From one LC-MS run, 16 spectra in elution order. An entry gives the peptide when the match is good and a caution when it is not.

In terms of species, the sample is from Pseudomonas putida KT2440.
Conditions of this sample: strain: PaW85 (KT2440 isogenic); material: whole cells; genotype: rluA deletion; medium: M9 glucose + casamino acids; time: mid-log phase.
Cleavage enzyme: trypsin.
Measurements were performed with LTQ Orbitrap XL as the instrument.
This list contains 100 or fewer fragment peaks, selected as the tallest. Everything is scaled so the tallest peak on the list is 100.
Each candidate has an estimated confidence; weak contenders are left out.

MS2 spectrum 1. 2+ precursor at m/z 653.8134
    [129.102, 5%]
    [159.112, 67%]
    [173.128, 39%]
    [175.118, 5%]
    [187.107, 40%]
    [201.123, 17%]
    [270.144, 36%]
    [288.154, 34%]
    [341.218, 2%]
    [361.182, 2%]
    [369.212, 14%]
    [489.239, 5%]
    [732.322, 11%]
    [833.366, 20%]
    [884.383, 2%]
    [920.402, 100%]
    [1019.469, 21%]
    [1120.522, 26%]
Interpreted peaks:
175.118 → y1
361.182 → y3
489.239 → y4
732.322 → y6
833.366 → y7
920.402 → y8
1019.469 → y9
1120.522 → y10
187.107 → b2
288.154 → b3
270.144 → b3-H2O
369.212 → b4-H2O
159.112 → a2
173.128 → int VT-CO
201.123 → int VT
Best hit: SVTVSTNEQGER
Assignment confidence: high, 99%
Could also be: none
Calculated monoisotopic mass: 1305.6161 Da
Error: -2.9 ppm
Intensity explained: 98%
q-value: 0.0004
Species: Pseudomonas putida
Stretches of unproven order: S1-V2, N7-E8, G10-E11

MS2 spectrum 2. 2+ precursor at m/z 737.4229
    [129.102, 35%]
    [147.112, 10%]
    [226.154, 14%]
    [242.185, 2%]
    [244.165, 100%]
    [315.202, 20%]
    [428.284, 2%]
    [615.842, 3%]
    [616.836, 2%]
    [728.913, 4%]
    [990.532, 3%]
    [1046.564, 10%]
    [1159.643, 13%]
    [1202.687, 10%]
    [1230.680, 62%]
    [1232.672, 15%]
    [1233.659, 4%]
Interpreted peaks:
147.112 → y1
244.165 → y2
315.202 → y3
428.284 → y4
990.532 → y8
1232.672 → y10
616.836 → y10++
242.185 → b2
1046.564 → b8
1159.643 → b9
1230.680 → b10
615.842 → b10++
129.102 → y1-H2O
226.154 → y2-H2O
1202.687 → a10
728.913 → parent-NH3++
Best hit: LKEIYRNEIAPK
Assignment confidence: high, 99%
Could also be: none
Calculated monoisotopic mass: 1472.8351 Da
Error: -2.6 ppm
Intensity explained: 99%
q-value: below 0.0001
Species: Pseudomonas putida
Stretches of unproven order: L1-K2, E3-I4, Y5-E8

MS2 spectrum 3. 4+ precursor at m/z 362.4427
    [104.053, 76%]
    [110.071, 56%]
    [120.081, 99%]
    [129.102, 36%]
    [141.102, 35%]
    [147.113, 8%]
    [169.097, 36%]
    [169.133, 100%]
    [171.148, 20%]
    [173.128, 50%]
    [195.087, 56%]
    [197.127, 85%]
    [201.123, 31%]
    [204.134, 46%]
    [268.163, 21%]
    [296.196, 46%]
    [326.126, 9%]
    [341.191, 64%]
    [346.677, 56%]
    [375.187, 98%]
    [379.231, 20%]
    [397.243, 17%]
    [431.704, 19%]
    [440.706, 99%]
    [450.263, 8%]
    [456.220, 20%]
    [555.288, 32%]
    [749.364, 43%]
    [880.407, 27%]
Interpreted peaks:
147.113 → y1
204.134 → y2
341.191 → y3
456.220 → y4
555.288 → y5
346.677 → y6++
749.364 → y7
375.187 → y7++
880.407 → y8
440.706 → y8++
169.097 → b2
268.163 → b3
129.102 → y1-H2O
431.704 → y8-H2O++
450.263 → b5-H2O
141.102 → a2
169.133 → int PV-CO
173.128 → int VT-CO
195.087 → int GH
197.127 → int PV
201.123 → int VT
296.196 → int PVV
326.126 → int MGH
397.243 → int PVVT
104.053 → Imm-M
110.071 → Imm-H
Best hit: APVVTVMGHVDHGK
Assignment confidence: high, 99%
Could also be: none
Calculated monoisotopic mass: 1445.7449 Da
Error: -2.2 ppm
Intensity explained: 89%
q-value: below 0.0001
Species: Pseudomonas putida
Stretches of unproven order: A1-P2, V4-V6

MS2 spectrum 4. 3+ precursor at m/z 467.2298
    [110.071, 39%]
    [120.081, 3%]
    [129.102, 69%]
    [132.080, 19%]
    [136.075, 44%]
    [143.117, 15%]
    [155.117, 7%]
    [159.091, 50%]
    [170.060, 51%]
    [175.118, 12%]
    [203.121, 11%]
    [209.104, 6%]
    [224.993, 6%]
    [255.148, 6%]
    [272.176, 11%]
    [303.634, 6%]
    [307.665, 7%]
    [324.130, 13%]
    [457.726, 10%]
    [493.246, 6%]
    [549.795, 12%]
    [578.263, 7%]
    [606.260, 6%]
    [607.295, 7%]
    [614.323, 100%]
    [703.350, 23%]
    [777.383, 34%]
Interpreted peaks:
175.118 → y1
614.323 → y5
307.665 → y5++
777.383 → y6
457.726 → y7++
493.246 → y8++
607.295 → y10++
272.176 → a2
209.104 → int AH
324.130 → int DAH
110.071 → Imm-H
136.075 → Imm-Y
159.091 → Imm-W
Best hit: WLDAHYPNVER
Assignment confidence: high, 99%
Could also be: none
Calculated monoisotopic mass: 1398.6680 Da
Error: -0.3 ppm
Intensity explained: 58%
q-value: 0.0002
Species: Pseudomonas putida
Stretches of unproven order: L2-D3, P7-E10

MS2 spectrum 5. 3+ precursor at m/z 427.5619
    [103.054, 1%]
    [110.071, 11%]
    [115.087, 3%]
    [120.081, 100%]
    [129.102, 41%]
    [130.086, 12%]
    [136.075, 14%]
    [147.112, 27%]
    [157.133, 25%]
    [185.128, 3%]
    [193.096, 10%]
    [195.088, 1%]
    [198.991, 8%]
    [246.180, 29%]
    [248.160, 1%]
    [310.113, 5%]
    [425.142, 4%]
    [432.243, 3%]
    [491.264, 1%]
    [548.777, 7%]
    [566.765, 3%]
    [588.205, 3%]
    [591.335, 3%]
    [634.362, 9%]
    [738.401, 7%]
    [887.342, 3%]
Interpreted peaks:
147.112 → y1
248.160 → y2
591.335 → y5
738.401 → y6
491.264 → y8++
548.777 → y9++
185.128 → b2
129.102 → y1-H2O
130.086 → y1-NH3
157.133 → a2
120.081 → Imm-F
Best hit: ALDDKFTELTK
Assignment confidence: high, 99%
Could also be: none
Calculated monoisotopic mass: 1279.6660 Da
Error: -1.6 ppm
Intensity explained: 68%
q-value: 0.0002
Species: Pseudomonas putida
Stretches of unproven order: A1-L2, D4-K5, T7-L9

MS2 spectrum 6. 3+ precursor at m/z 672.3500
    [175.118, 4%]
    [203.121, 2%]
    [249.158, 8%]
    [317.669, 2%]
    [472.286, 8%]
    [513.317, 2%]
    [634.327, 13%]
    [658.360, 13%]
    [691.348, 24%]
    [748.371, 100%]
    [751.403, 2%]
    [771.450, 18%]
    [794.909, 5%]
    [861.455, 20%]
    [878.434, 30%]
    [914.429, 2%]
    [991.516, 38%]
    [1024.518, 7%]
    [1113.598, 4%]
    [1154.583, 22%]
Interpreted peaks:
175.118 → y1
634.327 → y6
317.669 → y6++
691.348 → y7
748.371 → y8
861.455 → y9
1024.518 → y10
878.434 → b9
991.516 → b10
1154.583 → b11
Best hit: EAILHGADAIYIGGPSFGAR
Assignment confidence: fairly high, 90%
Could also be: none
Calculated monoisotopic mass: 2014.0272 Da
Error: +0.5 ppm
Intensity explained: 80%
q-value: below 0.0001
Species: Pseudomonas putida
Stretches of unproven order: E1-A9, P15-A19
Probably mixed in: VMDQVIWPTVR, 2+, precursor 672.36. Ions: y4 472.286, y5 658.360, y6 771.450, y9 1113.598

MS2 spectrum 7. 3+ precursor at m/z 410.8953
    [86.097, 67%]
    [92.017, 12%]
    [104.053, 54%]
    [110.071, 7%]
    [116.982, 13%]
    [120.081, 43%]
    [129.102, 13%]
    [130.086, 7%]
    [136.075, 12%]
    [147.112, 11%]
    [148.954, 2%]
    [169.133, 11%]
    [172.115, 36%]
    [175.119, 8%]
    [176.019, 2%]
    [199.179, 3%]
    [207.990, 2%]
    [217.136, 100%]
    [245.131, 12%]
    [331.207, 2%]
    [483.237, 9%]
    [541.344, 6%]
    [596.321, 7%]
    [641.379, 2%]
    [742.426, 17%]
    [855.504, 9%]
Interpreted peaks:
147.112 → y1
641.379 → y5
742.426 → y6
855.504 → y7
245.131 → b2
129.102 → y1-H2O
130.086 → y1-NH3
217.136 → a2
483.237 → int LTMH
86.097 → Imm-L/I
104.053 → Imm-M
110.071 → Imm-H
Best hit: MIMLTMHLIK
Assignment confidence: high, 99%
Could also be: none
Calculated monoisotopic mass: 1229.6698 Da
Error: -4.7 ppm
Intensity explained: 66%
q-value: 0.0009
Species: Pseudomonas putida
Stretches of unproven order: M1-I2, M6-I9

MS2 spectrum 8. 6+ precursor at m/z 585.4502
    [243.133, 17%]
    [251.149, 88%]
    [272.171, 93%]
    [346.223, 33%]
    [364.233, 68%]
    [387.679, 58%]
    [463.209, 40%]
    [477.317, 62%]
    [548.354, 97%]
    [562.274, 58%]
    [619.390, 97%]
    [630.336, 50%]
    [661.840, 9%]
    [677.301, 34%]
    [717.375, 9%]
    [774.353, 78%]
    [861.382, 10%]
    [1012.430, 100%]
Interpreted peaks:
463.209 → y3
562.274 → y4
677.301 → y5
774.353 → y6
387.679 → y6++
861.382 → y7
1012.430 → y17++
251.149 → b2
364.233 → b3
477.317 → b4
548.354 → b5
619.390 → b6
346.223 → b3-H2O
243.133 → int IE
Best hit: HLILAAIEEFPHIPVC[Carbamidomethyl]MHQDHGTSPDVC[Carbamidomethyl]QR
Assignment confidence: fairly high, 90%
Could also be: none
Calculated monoisotopic mass: 3506.6646 Da
Error: -2.0 ppm
Intensity explained: 84%
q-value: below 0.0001
Species: Pseudomonas putida
Stretches of unproven order: H1-L2, I7-I13, P14-T23, C28-R30

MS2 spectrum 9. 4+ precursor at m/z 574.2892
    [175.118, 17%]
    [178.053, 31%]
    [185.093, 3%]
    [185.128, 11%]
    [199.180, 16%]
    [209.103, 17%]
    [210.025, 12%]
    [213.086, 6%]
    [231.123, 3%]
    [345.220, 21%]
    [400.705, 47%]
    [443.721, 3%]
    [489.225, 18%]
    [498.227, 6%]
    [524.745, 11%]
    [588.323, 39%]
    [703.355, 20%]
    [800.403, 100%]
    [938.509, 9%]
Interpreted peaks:
175.118 → y1
588.323 → y4
703.355 → y5
800.403 → y6
400.705 → y6++
185.128 → b2
185.093 → int PD-CO
213.086 → int PD
Best hit: LAPTIHELGC[Carbamidomethyl]SAMLPDWQVR
Assignment confidence: fairly high, 90%
Could also be: none
Calculated monoisotopic mass: 2293.1347 Da
Error: -3.1 ppm
Intensity explained: 62%
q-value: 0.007
Species: Pseudomonas putida
Stretches of unproven order: L1-A2, P3-L14, W17-V19

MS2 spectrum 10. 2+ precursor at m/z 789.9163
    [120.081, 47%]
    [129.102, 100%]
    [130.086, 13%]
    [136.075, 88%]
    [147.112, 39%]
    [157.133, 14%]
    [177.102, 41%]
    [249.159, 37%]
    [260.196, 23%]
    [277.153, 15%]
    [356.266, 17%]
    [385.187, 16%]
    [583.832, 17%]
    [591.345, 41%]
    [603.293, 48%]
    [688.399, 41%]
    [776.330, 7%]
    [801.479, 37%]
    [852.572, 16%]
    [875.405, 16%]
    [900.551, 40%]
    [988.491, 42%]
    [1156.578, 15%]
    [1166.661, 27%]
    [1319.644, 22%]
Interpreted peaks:
147.112 → y1
260.196 → y2
591.345 → y5
1166.661 → y10
583.832 → y10++
776.330 → b7
875.405 → b8
988.491 → b9
1156.578 → b11
1319.644 → b12
129.102 → y1-H2O
130.086 → y1-NH3
249.159 → int YL-CO
277.153 → int YL
120.081 → Imm-F
136.075 → Imm-Y
Best hit: [Gln->pyro-Glu]-QPGFPEHVLPAYLK
Assignment confidence: high, 99%
Could also be: none
Calculated monoisotopic mass: 1577.8242 Da
Error: -3.9 ppm
Intensity explained: 67%
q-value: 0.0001
Species: Pseudomonas putida
Stretches of unproven order: Q1-F4, P5-H7, P10-A11

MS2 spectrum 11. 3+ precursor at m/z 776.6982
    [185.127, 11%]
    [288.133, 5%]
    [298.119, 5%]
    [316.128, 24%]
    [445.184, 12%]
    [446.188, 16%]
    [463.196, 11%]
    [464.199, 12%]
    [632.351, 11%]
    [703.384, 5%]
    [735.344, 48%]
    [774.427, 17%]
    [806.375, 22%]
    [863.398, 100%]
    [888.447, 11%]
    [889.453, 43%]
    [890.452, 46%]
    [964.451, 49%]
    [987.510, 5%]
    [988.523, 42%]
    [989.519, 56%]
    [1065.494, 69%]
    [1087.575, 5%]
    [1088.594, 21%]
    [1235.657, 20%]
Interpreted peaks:
735.344 → y6
806.375 → y7
863.398 → y8
964.451 → y9
1065.494 → y10
185.127 → b2
Best hit: IAEEMTLGFDGVTTGASNDIMR
Assignment confidence: fairly high, 90%
Could also be: none
Calculated monoisotopic mass: 2327.0773 Da
Error: -2.0 ppm
Intensity explained: 45%
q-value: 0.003
Species: Pseudomonas putida
Stretches of unproven order: I1-A2, E3-V12, S17-R22

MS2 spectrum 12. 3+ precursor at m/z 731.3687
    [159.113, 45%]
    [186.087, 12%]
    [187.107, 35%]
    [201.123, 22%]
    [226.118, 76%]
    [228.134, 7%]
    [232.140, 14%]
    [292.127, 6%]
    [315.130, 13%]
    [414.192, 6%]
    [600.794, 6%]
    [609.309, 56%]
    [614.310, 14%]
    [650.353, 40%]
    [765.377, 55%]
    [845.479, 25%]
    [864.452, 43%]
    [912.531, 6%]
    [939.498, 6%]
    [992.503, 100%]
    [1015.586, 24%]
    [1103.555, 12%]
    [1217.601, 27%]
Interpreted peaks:
650.353 → y6
765.377 → y7
864.452 → y8
992.503 → y10
1217.601 → y12
609.309 → y12++
187.107 → b2
614.310 → b6
1103.555 → y11-NH3
600.794 → y12-NH3++
159.113 → a2
186.087 → int NA
226.118 → int PQ
228.134 → int IN
315.130 → int NAE
Best hit: SVINAEVFDPQGAVDAGFLDK
Assignment confidence: fairly high, 90%
Could also be: none
Calculated monoisotopic mass: 2191.0797 Da
Error: +2.1 ppm
Intensity explained: 83%
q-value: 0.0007
Species: Pseudomonas putida
Stretches of unproven order: S1-V2, I3-E6, V7-D9, P10-Q11, G12-A13, A16-K21

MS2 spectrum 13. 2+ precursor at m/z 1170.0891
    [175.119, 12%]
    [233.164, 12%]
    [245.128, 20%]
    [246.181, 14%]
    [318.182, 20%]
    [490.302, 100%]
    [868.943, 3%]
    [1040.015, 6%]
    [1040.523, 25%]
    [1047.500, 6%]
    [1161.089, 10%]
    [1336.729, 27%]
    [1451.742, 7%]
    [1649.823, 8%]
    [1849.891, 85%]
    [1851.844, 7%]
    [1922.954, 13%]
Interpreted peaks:
246.181 → y2
490.302 → y4
1336.729 → y11
1451.742 → y12
868.943 → y15++
1922.954 → y17
1040.015 → y19++
318.182 → b3
1649.823 → b15
1849.891 → b17
1047.500 → b19++
233.164 → a2
1161.089 → parent-H2O++
245.128 → int PF
Best hit: FIGVGEGIDDLRTFEAEPFVK
Assignment confidence: fairly high, 90%
Could also be: none
Calculated monoisotopic mass: 2338.1845 Da
Error: -8.9 ppm
Intensity explained: 88%
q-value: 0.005
Species: Pseudomonas putida
Stretches of unproven order: F1-I2, G5-E6, G7-D9, L11-E15, A16-E17, P18-F19, V20-K21

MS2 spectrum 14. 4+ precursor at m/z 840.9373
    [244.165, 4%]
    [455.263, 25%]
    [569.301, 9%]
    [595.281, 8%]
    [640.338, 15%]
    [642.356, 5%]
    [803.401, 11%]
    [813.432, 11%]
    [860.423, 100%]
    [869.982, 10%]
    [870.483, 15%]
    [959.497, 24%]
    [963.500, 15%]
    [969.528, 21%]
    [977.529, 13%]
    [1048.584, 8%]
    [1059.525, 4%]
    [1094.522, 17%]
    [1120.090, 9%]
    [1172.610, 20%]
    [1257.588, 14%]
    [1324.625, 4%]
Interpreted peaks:
244.165 → y2
455.263 → y4
569.301 → y5
640.338 → y6
803.401 → y7
860.423 → y8
959.497 → y9
1324.625 → y12
1059.525 → b9
1172.610 → b10
813.432 → b14++
869.982 → b15++
969.528 → b17++
1120.090 → b20++
870.483 → b15++ iso1
Best hit: EAHAFINYLLKPEVIAQVSDYVGYANPNPK
Assignment confidence: fairly high, 90%
Could also be: none
Calculated monoisotopic mass: 3359.7190 Da
Error: +0.3 ppm
Intensity explained: 78%
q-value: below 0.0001
Species: Pseudomonas putida
Stretches of unproven order: E1-L9, K11-V14, A16-Q17, S19-D20, P27-N28, P29-K30

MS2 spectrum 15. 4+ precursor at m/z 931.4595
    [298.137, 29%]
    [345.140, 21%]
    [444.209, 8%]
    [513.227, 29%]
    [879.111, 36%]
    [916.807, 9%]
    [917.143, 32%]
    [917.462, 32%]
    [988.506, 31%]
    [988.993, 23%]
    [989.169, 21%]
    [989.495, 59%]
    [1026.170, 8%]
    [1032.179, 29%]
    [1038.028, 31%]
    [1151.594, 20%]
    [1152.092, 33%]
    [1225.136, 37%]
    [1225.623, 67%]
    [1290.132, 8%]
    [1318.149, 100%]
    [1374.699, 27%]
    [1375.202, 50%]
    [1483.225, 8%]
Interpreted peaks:
988.506 → y18++
1038.028 → y19++
1151.594 → y21++
1225.136 → y22++
1318.149 → y24++
879.111 → y24+++
1374.699 → y25++
916.807 → y25+++
444.209 → b4
298.137 → b3-H2O
513.227 → b5-H2O
345.140 → int SEQ
1152.092 → y21++ iso1
1375.202 → y25++ iso1
Best hit: VSEQSVESELGEFNLVTYRDAVEGDVHMALTLGK
Assignment confidence: low, 60%
Could also be: none

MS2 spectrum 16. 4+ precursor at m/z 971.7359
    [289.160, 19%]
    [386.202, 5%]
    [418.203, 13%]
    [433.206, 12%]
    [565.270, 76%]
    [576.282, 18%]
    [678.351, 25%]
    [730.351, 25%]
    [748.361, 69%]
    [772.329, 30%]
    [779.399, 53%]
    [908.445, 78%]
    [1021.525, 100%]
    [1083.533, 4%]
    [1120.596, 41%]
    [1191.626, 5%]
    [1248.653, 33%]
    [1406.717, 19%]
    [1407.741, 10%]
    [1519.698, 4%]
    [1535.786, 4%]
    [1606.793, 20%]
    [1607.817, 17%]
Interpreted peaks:
289.160 → y2
418.203 → y3
565.270 → y4
678.351 → y5
779.399 → y6
908.445 → y7
1021.525 → y8
1120.596 → y9
1191.626 → y10
1248.653 → y11
1406.717 → y13
1606.793 → y15
433.206 → b4
748.361 → b7
1519.698 → b14
730.351 → b7-H2O
386.202 → int SLNA
576.282 → int PYPAF
Best hit: TAPYPAFPTDMQAQFISLNAIAEGTGAVIETIFENR
Assignment confidence: fairly high, 90%
Could also be: none
Calculated monoisotopic mass: 3882.9138 Da
Error: +0.2 ppm
Intensity explained: 90%
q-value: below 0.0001
Species: Pseudomonas putida
Stretches of unproven order: T1-Y4, P5-F7, P8-Q14, F15-I21, A22-E23, G24-T25, N35-R36